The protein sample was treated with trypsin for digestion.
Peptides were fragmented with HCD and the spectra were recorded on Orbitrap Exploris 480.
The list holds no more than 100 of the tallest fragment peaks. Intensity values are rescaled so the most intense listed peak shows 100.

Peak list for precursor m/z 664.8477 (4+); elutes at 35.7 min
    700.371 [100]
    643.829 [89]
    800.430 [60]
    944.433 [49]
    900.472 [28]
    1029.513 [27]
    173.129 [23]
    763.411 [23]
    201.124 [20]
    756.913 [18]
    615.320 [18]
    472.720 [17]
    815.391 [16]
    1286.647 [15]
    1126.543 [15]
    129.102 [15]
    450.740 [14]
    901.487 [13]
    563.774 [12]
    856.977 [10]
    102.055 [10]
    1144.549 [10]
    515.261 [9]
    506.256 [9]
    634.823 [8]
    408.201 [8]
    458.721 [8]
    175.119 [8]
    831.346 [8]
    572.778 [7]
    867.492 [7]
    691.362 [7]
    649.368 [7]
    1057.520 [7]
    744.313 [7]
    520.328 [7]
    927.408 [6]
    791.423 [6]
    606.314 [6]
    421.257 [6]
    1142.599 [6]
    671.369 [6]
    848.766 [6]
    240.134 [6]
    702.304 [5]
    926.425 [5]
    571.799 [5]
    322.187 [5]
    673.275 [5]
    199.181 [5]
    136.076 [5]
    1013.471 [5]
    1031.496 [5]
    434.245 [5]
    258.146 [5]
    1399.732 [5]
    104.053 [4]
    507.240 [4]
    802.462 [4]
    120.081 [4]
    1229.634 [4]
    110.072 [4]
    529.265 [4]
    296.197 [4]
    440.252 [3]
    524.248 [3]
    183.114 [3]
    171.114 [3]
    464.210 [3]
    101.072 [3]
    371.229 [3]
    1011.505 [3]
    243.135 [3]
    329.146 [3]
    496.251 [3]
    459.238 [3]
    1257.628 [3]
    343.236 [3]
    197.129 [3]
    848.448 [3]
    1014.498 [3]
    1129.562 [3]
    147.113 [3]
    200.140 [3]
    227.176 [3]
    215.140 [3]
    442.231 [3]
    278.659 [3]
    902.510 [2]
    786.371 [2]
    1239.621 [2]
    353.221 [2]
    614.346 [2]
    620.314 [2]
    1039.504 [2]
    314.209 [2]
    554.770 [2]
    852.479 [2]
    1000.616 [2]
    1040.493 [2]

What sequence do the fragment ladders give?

Given a precursor m/z of 664.8477 and a charge of 4+, the neutral mass equals 2655.362 Da.

With water plus a proton (19.018) as the starting point, the y ladder from the C-terminus reads:
y1 175.119: +156.101 = R
y2 322.187: +147.068 = F
y3 421.257: +99.070 = V
y4 520.328: +99.071 = V
y5 649.368: +129.040 = E
y6 763.411: +114.043 = N
y7 900.472: +137.061 = H
y8 1029.513: +129.041 = E
y9 1142.599: +113.086 = L/I
y10 1229.634: +87.035 = S
y11 1286.647: +57.013 = G
y12 1399.732: +113.085 = L/I
From the final y ion to the whole peptide (MH+): 1256.64 = a gap, not read here

With a proton (1.007) as the starting point, the b ladder from the N-terminus reads:
b2 201.124: +200.117 = perhaps L/I + S, or T + V (order unknown)
b? 700.371: +499.247 = a gap, not read here
b? 815.391: +115.020 = D
b? 944.433: +129.042 = E
b? 1057.520: +113.087 = L/I
b? 1144.549: +87.029 = S
b? 1257.628: +113.079 = L/I

Result: {200.117}{499.247}DELSLLGSLEHNEVVFR, incomplete where a mass is shown. Mass does not tell L from I, so L stands for either.

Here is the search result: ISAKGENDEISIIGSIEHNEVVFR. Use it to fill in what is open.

200.117 Da is IS, whose residues add up to 200.116.
499.247 Da is AKGEN, whose residues add up to 499.239.
Peptide mass: 2655.350 Da (calculated).

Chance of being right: 0.99
Annotated peaks: b(7) (700.37), y(11) 2+ (643.83), y(14) 2+ (800.43), b(9) (944.43), y(7) (900.47), y(8) (1029.51), a(2) (173.13), y(6) (763.41), b(2) (201.12), y(13) 2+ (756.91), y(10) 2+ (615.32), b(9) 2+ (472.72), b(8) (815.39), y(11) (1286.65), b(11)-H2O (1126.54), y(7) 2+ (450.74), b(11)-H2O 2+ (563.77), y(15) 2+ (856.98), imm(E) (102.06), b(11) (1144.55), y(8) 2+ (515.26), y(8)-H2O 2+ (506.26), y(11)-H2O 2+ (634.82), b(8) 2+ (408.20), y(1) (175.12), b(11) 2+ (572.78), y(12)-H2O 2+ (691.36), y(5) (649.37), b(10) (1057.52), y(4) (520.33), b(9)-NH3 (927.41), y(14)-H2O 2+ (791.42), y(10)-H2O 2+ (606.31), y(3) (421.26), y(9) (1142.60), internal IGS-H2O (240.13), b(9)-H2O (926.43), y(9) 2+ (571.80), y(2) (322.19), internal II-CO (199.18), internal IGS (258.15), y(12) (1399.73), imm(F) (120.08), y(10) (1229.63), imm(H) (110.07), b(10) 2+ (529.27), internal ISI-H2O (296.20), b(5)-NH3 (440.25), b(2)-H2O (183.11), internal IG (171.11), b(9)-NH3 2+ (464.21), internal SIIG (371.23), y(8)-H2O (1011.51), internal EI (243.14), b(12) (1257.63), y(15)-NH3 2+ (848.45), internal AK (200.14), internal II (227.18), internal EI-CO (215.14), y(7)-NH3 2+ (442.23), b(12)-H2O (1239.62), b(12)-H2O 2+ (620.31), b(10)-H2O (1039.50), internal ISI (314.21), b(10)-NH3 (1040.49)